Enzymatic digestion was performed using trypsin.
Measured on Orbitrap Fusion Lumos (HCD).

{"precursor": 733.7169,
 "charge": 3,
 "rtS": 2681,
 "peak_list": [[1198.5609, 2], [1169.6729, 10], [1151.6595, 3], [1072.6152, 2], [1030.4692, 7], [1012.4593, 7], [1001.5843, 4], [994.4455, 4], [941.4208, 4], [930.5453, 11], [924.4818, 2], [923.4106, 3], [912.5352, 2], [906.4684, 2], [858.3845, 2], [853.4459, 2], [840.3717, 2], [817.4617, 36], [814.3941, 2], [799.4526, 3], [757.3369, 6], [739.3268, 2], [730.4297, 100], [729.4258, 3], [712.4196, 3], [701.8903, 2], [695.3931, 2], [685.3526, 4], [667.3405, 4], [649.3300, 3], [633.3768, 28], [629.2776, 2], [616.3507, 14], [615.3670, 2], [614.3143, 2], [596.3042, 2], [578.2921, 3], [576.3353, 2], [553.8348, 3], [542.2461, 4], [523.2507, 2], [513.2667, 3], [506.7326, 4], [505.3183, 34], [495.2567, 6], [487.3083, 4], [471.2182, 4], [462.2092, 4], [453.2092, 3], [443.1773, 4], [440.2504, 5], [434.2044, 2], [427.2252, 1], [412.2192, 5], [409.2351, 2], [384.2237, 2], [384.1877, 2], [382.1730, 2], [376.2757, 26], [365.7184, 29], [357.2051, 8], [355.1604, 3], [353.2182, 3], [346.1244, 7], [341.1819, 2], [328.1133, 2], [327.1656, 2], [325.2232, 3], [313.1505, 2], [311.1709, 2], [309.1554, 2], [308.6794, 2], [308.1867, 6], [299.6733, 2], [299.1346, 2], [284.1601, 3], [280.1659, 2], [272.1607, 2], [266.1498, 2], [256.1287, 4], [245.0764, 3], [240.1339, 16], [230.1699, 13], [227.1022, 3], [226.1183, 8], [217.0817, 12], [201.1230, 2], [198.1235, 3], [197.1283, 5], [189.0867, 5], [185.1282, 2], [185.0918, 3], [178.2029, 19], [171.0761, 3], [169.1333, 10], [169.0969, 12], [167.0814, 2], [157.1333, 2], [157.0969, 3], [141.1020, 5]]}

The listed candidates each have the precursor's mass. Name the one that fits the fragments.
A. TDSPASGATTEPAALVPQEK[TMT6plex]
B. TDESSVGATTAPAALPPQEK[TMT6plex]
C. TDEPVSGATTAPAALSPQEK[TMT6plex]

Candidate C: TDEPVSGATTAPAALSPQEK[TMT6plex].

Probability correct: 99%
Marked peaks:
| m/z | ion |
|---|---|
| 141.1020 | internal AP-CO |
| 157.0969 | internal SP-CO |
| 157.1333 | internal AL-CO |
| 167.0814 | internal SP-H2O |
| 169.0969 | internal AP |
| 169.1333 | internal PV-CO |
| 185.0918 | internal SP |
| 185.1282 | internal AL |
| 189.0867 | a2 |
| 197.1283 | internal PV |
| 198.1235 | internal PQ-CO |
| 201.1230 | internal LS |
| 217.0817 | b2 |
| 226.1183 | internal PQ |
| 227.1022 | internal EP |
| 230.1699 | cleaved tag |
| 240.1339 | internal APA |
| 245.0764 | internal DE |
| 266.1498 | internal PVS-H2O |
| 272.1607 | internal ALS |
| 284.1601 | internal PVS |
| 308.1867 | y3-H2O(2+) |
| 308.6794 | y3-NH3(2+) |
| 311.1709 | internal APAA |
| 313.1505 | internal SPQ |
| 328.1133 | b3-H2O |
| 341.1819 | internal PVSG |
| 346.1244 | b3 |
| 353.2182 | internal PAAL |
| 355.1604 | internal PQE |
| 357.2051 | y4-NH3(2+) |
| 365.7184 | y4(2+) |
| 376.2757 | y1 |
| 409.2351 | y5(2+) |
| 412.2192 | internal PVSGA |
| 440.2504 | internal PAALS |
| 443.1773 | b4 |
| 487.3083 | y2-H2O |
| 505.3183 | y2 |
| 513.2667 | internal PVSGAT |
| 542.2461 | b5 |
| 576.3353 | y9-H2O(2+) |
| 615.3670 | y3-H2O |
| 616.3507 | y3-NH3 |
| 629.2776 | b6 |
| 633.3768 | y3 |
| 712.4196 | y4-H2O |
| 730.4297 | y4 |
| 739.3268 | b8-H2O |
| 757.3369 | b8 |
| 799.4526 | y5-H2O |
| 817.4617 | y5 |
| 840.3717 | b9-H2O |
| 858.3845 | b9 |
| 912.5352 | y6-H2O |
| 930.5453 | y6 |
| 941.4208 | b10-H2O |
| 1001.5843 | y7 |
| 1012.4593 | b11-H2O |
| 1030.4692 | b11 |
| 1072.6152 | y8 |
| 1151.6595 | y9-H2O |
| 1169.6729 | y9 |
| 1198.5609 | b13 |